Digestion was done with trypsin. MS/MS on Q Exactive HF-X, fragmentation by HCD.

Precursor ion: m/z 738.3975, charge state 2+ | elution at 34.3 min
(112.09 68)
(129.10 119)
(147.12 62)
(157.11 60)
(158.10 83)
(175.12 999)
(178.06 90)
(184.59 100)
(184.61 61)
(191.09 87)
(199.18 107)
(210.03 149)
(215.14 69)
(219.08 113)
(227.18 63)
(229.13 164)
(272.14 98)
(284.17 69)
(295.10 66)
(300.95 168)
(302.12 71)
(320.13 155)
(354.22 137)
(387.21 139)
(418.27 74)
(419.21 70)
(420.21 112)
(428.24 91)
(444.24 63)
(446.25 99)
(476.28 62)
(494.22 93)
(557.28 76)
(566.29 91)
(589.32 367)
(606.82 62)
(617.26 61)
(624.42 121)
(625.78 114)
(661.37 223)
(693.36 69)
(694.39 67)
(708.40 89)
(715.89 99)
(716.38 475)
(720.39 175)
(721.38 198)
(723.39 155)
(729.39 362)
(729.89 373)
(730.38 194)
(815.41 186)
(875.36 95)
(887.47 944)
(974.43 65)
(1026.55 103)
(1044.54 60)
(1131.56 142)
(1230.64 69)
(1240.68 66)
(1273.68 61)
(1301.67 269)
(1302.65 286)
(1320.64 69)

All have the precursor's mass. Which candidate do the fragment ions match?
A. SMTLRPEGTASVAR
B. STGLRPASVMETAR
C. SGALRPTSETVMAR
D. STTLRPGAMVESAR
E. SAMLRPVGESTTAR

Candidate A.

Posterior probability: 99%
Fragment matches:
175.12	y1+
661.37	y7+
887.47	y9+
444.24	y9++
219.08	b2+
320.13	b3+
589.32	b5+
815.41	b7+
1044.54	b10+
1131.56	b11+
566.29	b11++
1230.64	b12+
1301.67	b13+
157.11	y1-H2O+
158.10	y1-NH3+
229.13	y2-NH3+
1026.55	y10-NH3+
1240.68	y12-NH3+
302.12	b3-H2O+
557.28	b11-H2O++
606.82	b12-H2O++
191.09	a2+
1273.68	a13+
729.39	prec-H2O++
729.89	prec-NH3++
215.14	internal-TL
112.09	R-NH3 immonium